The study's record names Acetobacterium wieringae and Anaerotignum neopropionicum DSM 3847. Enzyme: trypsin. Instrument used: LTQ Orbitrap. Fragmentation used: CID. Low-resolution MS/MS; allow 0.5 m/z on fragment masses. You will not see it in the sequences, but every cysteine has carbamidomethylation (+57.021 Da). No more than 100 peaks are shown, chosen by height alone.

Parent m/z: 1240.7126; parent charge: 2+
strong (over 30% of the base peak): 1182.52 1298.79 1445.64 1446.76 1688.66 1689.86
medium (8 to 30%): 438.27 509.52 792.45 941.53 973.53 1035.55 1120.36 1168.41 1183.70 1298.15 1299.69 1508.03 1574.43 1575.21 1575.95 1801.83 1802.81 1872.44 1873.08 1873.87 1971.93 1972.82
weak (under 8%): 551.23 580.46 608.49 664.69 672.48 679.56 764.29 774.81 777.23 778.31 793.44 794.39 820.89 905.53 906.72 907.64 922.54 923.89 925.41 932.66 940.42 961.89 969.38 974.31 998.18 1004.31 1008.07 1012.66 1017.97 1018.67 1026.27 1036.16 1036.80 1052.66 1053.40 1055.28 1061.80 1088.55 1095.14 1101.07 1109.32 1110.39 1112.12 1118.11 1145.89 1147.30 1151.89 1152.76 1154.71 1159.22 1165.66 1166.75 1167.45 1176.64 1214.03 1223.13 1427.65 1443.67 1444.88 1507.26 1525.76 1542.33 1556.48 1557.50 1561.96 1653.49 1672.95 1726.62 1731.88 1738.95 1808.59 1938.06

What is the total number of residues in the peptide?
Number of residues: 23.

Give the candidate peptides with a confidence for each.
{"KLPAVVAINEFPLDTEAELALVK": "secure"}

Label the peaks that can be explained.
y(6)	672.48
y(9)	973.53
y(10)	1088.55
y(12)	1298.79
y(13)	1445.64
y(15)	1688.66
y(16)	1801.83
y(17)	1873.08
y(18)	1971.93
y(19)++	1036.16
y(21)++	1120.36
y(22)++	1176.64
b(5)	509.52
b(6)	608.49
b(7)	679.56
b(8)	792.45
b(10)	1035.55
b(11)	1182.52
b(14)	1508.03
b(18)	1938.06
y(13)-H2O	1427.65
b(10)-NH3	1018.67
b(11)-NH3	1165.66
a(6)	580.46
b(8) isotope	793.44
b(11)-NH3 isotope	1166.75
b(11) isotope	1183.70
y(12) isotope	1299.69
y(13) isotope	1446.76
y(15) isotope	1689.86
y(16) isotope	1802.81
y(18) isotope	1972.82

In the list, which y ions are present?
y6, y9, y10, y12, y13, y15, y16, y17, y18, y19, y21 and y22.

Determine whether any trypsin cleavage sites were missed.
1; cleavage was missed after K1.

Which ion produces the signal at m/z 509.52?
The peak at m/z 509.52 belongs to b(5), i.e. the first 5 residues (KLPAV), charge 1+.

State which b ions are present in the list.
b5, b6, b7, b8, b10, b11, b14 and b18.